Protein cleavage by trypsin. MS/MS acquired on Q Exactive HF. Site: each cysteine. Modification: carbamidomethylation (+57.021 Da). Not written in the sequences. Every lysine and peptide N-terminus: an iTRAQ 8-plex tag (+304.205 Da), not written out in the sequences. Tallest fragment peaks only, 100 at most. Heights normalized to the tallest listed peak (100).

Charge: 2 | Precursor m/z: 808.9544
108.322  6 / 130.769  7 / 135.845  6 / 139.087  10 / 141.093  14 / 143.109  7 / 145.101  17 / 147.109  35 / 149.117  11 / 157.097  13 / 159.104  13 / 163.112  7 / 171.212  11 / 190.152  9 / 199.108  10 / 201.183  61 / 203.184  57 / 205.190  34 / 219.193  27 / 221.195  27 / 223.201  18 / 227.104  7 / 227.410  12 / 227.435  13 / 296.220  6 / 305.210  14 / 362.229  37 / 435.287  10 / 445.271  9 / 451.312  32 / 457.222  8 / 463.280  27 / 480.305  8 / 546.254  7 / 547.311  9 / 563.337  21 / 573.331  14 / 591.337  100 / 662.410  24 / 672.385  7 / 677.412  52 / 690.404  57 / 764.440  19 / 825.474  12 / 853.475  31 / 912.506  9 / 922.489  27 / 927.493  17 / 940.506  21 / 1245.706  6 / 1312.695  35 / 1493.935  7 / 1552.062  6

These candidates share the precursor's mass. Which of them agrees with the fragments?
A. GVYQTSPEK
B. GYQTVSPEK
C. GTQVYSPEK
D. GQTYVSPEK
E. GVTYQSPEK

Choice C (GTQVYSPEK). Matched b and y ion counts: 6 for A, 6 for B, 10 for C, 7 for D and 6 for E.

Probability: 99%
Peaks accounted for: 451.312 y1, 677.412 y3, 764.440 y4, 927.493 y5, 362.229 b1, 463.280 b2, 591.337 b3, 690.404 b4, 853.475 b5, 940.506 b6, 445.271 b2-H2O, 573.331 b3-H2O, 672.385 b4-H2O, 922.489 b6-H2O, 435.287 a2, 563.337 a3, 662.410 a4, 825.474 a5, 912.506 a6, 199.108 PE-CO internal, 227.104 PE internal, 305.210 whole tag